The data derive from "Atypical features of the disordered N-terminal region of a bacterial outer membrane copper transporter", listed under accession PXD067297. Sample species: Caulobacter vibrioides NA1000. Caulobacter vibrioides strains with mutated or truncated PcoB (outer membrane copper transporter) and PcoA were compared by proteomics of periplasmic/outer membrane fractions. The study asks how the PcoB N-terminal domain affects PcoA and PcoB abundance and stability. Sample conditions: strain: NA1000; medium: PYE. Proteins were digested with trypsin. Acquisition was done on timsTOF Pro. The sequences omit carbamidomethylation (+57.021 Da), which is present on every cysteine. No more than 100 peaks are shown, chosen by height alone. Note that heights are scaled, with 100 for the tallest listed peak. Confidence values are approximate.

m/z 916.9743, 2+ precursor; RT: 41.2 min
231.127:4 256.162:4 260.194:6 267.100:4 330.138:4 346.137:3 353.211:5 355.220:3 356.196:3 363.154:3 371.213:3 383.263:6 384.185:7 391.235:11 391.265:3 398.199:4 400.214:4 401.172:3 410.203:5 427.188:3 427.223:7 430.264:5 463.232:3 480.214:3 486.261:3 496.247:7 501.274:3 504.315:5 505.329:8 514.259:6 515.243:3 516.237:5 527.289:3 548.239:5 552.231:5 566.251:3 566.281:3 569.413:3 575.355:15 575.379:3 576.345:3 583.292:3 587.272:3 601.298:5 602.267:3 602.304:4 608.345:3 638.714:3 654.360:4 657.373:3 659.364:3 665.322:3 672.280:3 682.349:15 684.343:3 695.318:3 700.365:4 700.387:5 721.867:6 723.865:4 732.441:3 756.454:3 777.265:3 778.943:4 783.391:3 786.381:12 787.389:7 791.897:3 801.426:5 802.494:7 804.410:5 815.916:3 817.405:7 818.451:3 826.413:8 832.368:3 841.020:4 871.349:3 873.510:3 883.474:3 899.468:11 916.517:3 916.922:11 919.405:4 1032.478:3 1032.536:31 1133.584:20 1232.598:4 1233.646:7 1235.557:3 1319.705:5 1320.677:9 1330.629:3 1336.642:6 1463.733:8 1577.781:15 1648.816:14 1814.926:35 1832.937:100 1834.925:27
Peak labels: 260.19: y2+, 391.24: y3+, 504.32: y4+, 575.36: y5+, 802.49: y8+, 1032.54: y10+, 1133.58: y11+, 1319.71: y13+, 1463.73: y15+, 1577.78: y16+, 1648.82: y17+, 256.16: b3+, 427.22: b5+, 514.26: b6+, 601.30: b7+, 700.37: b8+, 801.43: b9+, 723.87: y15-NH3++, 815.92: y17-H2O++, 410.20: b5-NH3+, 496.25: b6-H2O+, 583.29: b7-H2O+, 682.35: b8-H2O+, 783.39: b9-H2O+, 1832.94: parent+, 330.14: internal-ANGS, 346.14: internal-NGSS, 602.30: b7+ M+1
Putative peptide: AIANGSSVTDDAGVALMIK
Estimated confidence: 0.99
Mods: none
Formula: C77H133N21O28S
Calculated monoisotopic mass: 1831.9350 Da
Mass error: -0.5 ppm
Matched intensity: 46%
Cleavages seen: 13 of 18
Protein's organism: Caulobacter vibrioides
Specificity: one end was not made by the enzyme